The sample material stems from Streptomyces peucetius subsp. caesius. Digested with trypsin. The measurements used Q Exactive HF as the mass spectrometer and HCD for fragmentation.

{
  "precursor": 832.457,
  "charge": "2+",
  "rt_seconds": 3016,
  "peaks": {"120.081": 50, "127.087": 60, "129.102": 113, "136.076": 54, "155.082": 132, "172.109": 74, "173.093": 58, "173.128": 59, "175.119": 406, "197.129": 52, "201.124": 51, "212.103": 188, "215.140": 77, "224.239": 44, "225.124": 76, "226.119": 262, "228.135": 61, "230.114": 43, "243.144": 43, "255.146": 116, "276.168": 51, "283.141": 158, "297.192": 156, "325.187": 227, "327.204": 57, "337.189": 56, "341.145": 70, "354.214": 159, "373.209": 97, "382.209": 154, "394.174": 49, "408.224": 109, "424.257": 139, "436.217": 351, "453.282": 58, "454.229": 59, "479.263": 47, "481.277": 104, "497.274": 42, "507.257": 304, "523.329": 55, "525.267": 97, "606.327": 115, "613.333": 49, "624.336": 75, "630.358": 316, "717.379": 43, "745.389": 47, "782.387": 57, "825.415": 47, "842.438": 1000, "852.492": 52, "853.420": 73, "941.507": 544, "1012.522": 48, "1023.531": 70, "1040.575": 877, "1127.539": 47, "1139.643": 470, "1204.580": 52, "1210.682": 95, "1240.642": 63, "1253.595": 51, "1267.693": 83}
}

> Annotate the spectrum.
175.12 = y1 | 630.36 = y5 | 745.39 = y6 | 842.44 = y7 | 941.51 = y8 | 1040.58 = y9 | 1139.64 = y10 | 1210.68 = y11 | 1267.69 = y12 | 454.23 = b5 | 525.27 = b6 | 624.34 = b7 | 613.33 = y5-NH3 | 825.42 = y7-NH3 | 225.12 = b2-H2O | 436.22 = b5-H2O | 507.26 = b6-H2O | 606.33 = b7-H2O | 215.14 = a2 | 497.27 = a6 | 127.09 = int GP-CO | 155.08 = int GP | 197.13 = int VP | 212.10 = int GPG | 226.12 = int PGA | 228.14 = int GAV | 283.14 = int GPGA | 325.19 = int LGPG | 327.20 = int GAVV | 341.15 = int PDQ | 424.26 = int PGAVV

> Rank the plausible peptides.
* ELGPGAVVVPDQIVDR [0.99]

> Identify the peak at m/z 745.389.
What appears at m/z 745.389 is y6, namely the last 6 residues (DQIVDR), charge 1+.

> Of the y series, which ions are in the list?
y1, y5, y6, y7, y8, y9, y10, y11 and y12.